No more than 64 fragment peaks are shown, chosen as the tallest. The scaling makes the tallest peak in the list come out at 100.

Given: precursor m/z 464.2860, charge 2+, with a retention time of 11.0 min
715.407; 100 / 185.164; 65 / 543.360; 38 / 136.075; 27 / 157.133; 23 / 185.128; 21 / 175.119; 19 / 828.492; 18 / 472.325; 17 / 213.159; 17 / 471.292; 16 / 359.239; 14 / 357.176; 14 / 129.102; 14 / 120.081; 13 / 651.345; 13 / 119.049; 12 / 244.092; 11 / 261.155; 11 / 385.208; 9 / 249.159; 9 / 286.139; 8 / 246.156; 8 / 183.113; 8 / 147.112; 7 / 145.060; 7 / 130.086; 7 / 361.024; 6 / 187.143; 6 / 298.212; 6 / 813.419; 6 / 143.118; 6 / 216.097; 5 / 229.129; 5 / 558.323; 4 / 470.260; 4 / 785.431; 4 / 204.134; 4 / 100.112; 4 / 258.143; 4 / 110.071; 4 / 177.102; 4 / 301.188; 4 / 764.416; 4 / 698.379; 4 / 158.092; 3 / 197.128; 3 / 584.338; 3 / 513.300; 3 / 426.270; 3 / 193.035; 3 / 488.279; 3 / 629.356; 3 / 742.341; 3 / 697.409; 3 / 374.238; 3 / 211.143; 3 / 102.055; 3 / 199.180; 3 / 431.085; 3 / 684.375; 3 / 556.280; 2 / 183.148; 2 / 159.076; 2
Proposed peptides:
1. VLD(cam)ALIAR [0.90]
Formula: C41H74N12O12
Monoisotopic mass: 926.5549 Da
Intensity explained: 63%
Bond coverage: 7 of 7
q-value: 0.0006
Source protein: Aspartate aminotransferase, cytoplasmic (aatB, Q54SF7)
Measured neutral mass: 926.557 Da
Order not shown by the fragments: none
Fragment annotation:
715.407; 100 y6 / 185.164; 65 a2 / 543.360; 38 y5 / 136.075; 27 unknown / 157.133; 23 int AL-CO / 185.128; 21 int AL / 175.119; 19 y1 / 828.492; 18 y7 / 472.325; 17 y4 / 213.159; 17 b2 / 471.292; 16 unknown / 359.239; 14 y3 / 357.176; 14 int LD(cam)A / 129.102; 14 unknown / 120.081; 13 unknown / 651.345; 13 unknown / 119.049; 12 unknown / 244.092; 11 int D(cam)A / 261.155; 11 unknown / 385.208; 9 b3 / 249.159; 9 unknown / 286.139; 8 int LD(cam) / 246.156; 8 y2 / 183.113; 8 unknown / 147.112; 7 unknown / 145.060; 7 unknown / 130.086; 7 unknown / 361.024; 6 unknown / 187.143; 6 unknown / 298.212; 6 int ALI / 813.419; 6 unknown / 143.118; 6 unknown / 216.097; 5 int D(cam)A-CO / 229.129; 5 y2-NH3 / 558.323; 4 unknown / 470.260; 4 int LD(cam)AL / 785.431; 4 unknown / 204.134; 4 unknown / 100.112; 4 unknown / 258.143; 4 int LD(cam)-CO / 110.071; 4 unknown / 177.102; 4 unknown / 301.188; 4 unknown / 764.416; 4 unknown / 698.379; 4 y6-NH3 / 158.092; 3 y1-NH3 / 197.128; 3 unknown / 584.338; 3 unknown / 513.300; 3 unknown / 426.270; 3 unknown / 193.035; 3 unknown / 488.279; 3 unknown / 629.356; 3 unknown / 742.341; 3 unknown / 697.409; 3 unknown / 374.238; 3 unknown / 211.143; 3 unknown / 102.055; 3 unknown / 199.180; 3 unknown / 431.085; 3 unknown / 684.375; 3 unknown / 556.280; 2 unknown / 183.148; 2 unknown / 159.076; 2 unknown

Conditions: The study's record names Dictyostelium discoideum and Salmonella enterica subsp. enterica serovar Typhimurium str. 14028S. Recorded for this sample: fraction: gel slice 6. Proteolysis was carried out with trypsin. These are HCD spectra acquired on Q Exactive.